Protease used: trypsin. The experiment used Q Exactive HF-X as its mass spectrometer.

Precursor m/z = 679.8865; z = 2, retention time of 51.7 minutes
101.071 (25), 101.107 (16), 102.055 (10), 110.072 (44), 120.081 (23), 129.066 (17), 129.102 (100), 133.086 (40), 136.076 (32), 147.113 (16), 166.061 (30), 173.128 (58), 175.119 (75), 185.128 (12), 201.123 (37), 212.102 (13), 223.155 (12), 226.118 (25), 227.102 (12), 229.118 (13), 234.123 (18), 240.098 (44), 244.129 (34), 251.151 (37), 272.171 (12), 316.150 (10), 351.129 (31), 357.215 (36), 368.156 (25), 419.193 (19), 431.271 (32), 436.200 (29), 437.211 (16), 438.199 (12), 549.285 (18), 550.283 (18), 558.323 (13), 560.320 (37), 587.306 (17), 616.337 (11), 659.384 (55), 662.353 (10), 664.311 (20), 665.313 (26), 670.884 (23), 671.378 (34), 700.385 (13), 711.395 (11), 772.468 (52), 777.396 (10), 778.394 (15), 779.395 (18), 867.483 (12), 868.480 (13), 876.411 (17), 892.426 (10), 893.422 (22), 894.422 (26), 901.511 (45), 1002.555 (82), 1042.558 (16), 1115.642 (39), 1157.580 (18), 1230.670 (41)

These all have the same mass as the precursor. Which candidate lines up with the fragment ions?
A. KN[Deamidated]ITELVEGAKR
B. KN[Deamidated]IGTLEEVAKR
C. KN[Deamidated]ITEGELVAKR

Option A, KN[Deamidated]ITELVEGAKR.

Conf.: 99%
Labelled peaks: 101.107 (a1) | 102.055 (immonium E) | 175.119 (y1) | 226.118 (b2-H2O) | 227.102 (b2-NH3) | 244.129 (b2) | 357.215 (b3) | 431.271 (y4) | 558.323 (y10^2+) | 560.320 (y5) | 587.306 (b5) | 659.384 (y6) | 670.884 (prec-H2O^2+) | 671.378 (prec-NH3^2+) | 700.385 (b6) | 772.468 (y7) | 901.511 (y8) | 1002.555 (y9) | 1115.642 (y10) | 1230.670 (y11)